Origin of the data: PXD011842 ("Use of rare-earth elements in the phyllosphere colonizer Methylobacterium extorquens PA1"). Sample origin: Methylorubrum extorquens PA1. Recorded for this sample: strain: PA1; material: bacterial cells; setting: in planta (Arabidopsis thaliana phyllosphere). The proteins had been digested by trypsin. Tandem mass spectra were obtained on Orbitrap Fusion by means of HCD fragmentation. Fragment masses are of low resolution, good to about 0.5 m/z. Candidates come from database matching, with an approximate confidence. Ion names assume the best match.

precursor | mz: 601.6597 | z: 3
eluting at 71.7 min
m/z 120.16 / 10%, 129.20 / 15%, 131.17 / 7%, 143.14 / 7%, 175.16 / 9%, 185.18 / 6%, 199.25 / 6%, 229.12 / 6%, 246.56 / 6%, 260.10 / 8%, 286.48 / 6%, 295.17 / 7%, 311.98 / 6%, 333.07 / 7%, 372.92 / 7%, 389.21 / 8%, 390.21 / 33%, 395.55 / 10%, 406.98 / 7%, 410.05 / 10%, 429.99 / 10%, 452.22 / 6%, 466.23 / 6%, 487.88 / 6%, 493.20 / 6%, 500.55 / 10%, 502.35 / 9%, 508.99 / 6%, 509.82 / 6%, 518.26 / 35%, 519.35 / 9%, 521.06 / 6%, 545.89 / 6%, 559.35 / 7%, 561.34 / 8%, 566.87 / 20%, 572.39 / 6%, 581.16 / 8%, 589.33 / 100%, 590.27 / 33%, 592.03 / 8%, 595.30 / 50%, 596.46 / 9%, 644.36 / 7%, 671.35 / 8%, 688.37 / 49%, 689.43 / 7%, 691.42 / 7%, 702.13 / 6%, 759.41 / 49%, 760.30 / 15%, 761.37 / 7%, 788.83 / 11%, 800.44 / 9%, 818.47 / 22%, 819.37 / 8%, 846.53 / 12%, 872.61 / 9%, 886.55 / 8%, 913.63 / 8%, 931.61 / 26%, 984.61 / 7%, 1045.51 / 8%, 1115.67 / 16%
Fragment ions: y_1 (175.16); y_3 (333.07); y_4 (390.21); y_5 (518.26); y_6 (589.33); y_6^2 (295.17); y_7 (688.37); y_8 (759.41); y_9 (872.61); b_2 (260.10); b_3 (389.21); b_4 (502.35); b_5 (559.35); b_8 (818.47); b_8^2 (410.05); b_9 (931.61); b_9^2 (466.23); b_11 (1115.67); y_2-NH3 (229.12); y_6-NH3 (572.39); y_7-NH3 (671.35); b_8-H2O (800.44); y_5 13C (519.35); y_6 13C (590.27); y_7 13C (689.43); y_8 13C (760.30); b_8 13C (819.37)
Call: MKEIGMGALLAVAQGSAR (secure, 99%)
PTMs: none | Molecular formula: C76H135N23O23S2 | Theoretical neutral mass: 1801.9543 Da | Intensity explained: 60% | Backbone bonds with an ion: 13 of 17 | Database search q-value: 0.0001 | Source protein: Probable cytosol aminopeptidase (pepA, A9VXD6) | Precursor neutral mass: 1801.957 Da | Order taken from the database: M1-K2, M6-A8, S16-A17